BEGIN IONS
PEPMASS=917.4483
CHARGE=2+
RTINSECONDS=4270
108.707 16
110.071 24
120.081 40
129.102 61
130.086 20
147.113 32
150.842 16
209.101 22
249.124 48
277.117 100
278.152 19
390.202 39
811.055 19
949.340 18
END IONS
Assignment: FEILAHSDICQVEAMK
Assignment confidence: 85%
Competing matches: anything else, probability 15%
PTMs: none | Chemical formula: C80H128N20O25S2 | Monoisotopic mass: 1832.8801 Da | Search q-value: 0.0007 | Protein match: GMP synthase [glutamine-hydrolyzing] subunit A (guaAA, Q58970) | Residues: 136-151 | Specificity: one end was not made by the enzyme | Order not fixed by the main ion series: F1-E2, L4-A14
Fragment matches:
mz,ion
147.11,y1
278.15,y2
277.12,b2
390.20,b3
129.10,y1-H2O
130.09,y1-NH3
249.12,a2
209.10,internal AH
110.07,immonium H
120.08,immonium F

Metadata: The biological source of the sample is Methanocaldococcus jannaschii. Recorded for this sample: material: purified recombinant glutamine amidotransferase, in-gel tryptic peptides; genotype: D110N substitution. Protease used: trypsin. Note that the instrument was Q Exactive HF.